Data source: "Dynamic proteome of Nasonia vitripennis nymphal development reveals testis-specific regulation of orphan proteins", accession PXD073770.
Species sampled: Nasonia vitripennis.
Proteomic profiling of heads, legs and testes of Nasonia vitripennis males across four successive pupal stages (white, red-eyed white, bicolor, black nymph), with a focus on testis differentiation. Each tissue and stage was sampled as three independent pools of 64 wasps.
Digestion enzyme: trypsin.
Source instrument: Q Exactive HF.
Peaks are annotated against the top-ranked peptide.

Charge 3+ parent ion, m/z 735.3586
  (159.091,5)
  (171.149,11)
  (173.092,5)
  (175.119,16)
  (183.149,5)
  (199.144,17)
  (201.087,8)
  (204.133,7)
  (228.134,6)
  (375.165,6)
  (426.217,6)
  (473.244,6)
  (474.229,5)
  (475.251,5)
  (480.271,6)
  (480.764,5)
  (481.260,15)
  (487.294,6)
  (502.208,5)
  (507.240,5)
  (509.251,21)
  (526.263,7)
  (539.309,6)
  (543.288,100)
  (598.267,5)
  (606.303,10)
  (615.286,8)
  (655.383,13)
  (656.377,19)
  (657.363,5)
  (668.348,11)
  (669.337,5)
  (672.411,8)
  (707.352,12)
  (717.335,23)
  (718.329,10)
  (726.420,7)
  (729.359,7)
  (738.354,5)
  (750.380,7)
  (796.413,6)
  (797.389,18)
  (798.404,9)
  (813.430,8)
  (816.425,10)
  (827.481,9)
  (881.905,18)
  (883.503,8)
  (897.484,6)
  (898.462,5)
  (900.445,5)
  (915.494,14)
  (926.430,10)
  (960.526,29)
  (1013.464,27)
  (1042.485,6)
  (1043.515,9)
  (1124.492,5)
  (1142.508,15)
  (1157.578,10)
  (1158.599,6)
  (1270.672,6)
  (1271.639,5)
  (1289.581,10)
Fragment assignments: {"y1": 175.119, "y3": 426.217, "y5": 668.348, "y6": 797.389, "y7": 926.430, "y8": 1013.464, "y8++": 507.240, "y9": 1142.508, "y10": 1289.581, "y14++": 881.905, "b2": 201.087, "b7": 816.425, "b8": 915.494, "y9-H2O": 1124.492, "b8-H2O": 897.484, "b8-NH3": 898.462, "a2": 173.092, "precursor-H2O+++": 729.359, "internal-PYN": 375.165}
Likeliest peptide: EALKPYNVFESEEELNHR
How sure: confident
Calculated monoisotopic mass: 2203.0546 Da
Precursor error: -0.3 ppm
Bond coverage: 11 of 17
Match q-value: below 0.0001
Protein: Poly(A) polymerase (A0A7M7H6F6)
Location: 49-66
Taxon: Nasonia vitripennis
Residues whose order the peaks leave open: E1-A2, L3-K4, P5-N7, E14-L15, N16-H17